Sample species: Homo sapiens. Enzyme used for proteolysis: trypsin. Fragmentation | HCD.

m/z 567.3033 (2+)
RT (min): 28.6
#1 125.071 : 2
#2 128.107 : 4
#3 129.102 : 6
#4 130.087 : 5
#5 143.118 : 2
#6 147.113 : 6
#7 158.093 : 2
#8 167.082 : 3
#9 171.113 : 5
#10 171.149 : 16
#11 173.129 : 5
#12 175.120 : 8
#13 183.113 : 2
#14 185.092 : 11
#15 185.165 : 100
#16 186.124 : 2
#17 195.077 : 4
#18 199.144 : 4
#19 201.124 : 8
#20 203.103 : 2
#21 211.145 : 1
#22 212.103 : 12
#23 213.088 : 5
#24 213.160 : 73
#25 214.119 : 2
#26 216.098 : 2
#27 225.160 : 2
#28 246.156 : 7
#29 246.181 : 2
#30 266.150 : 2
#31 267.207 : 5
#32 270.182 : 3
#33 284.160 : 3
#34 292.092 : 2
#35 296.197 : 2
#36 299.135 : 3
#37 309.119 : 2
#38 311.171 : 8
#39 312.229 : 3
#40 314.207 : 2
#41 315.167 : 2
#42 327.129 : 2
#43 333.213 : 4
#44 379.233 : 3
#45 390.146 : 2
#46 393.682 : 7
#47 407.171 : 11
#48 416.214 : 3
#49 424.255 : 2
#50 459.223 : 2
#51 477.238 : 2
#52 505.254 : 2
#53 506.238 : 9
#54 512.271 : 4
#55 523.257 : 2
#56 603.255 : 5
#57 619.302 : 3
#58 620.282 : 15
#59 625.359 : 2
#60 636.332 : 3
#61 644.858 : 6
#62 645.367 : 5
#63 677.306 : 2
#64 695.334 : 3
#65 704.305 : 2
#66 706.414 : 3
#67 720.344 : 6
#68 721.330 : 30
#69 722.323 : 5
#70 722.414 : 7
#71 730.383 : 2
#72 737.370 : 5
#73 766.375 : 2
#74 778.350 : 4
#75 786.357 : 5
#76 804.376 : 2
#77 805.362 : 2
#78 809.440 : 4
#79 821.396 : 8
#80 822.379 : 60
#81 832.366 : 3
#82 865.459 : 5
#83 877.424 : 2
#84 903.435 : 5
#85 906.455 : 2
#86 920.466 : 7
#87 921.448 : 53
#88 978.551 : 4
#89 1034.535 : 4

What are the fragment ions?
175.120  y1
246.156  y2
505.254  y4
620.282  y5
721.330  y6
822.379  y7
921.448  y8
1034.535  y9
213.160  b2
312.229  b3
158.093  y1-NH3
603.255  y5-NH3
704.305  y6-NH3
804.376  y7-H2O
903.435  y8-H2O
185.165  a2
173.129  int VT-CO
183.113  int VT-H2O
185.092  int TT-H2O
201.124  int VT
203.103  int TT
296.197  int LVT-H2O
314.207  int LVT

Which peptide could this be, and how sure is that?
VLVTTN[+0.9840]VC[+57.0215]AR [almost certain, 99%]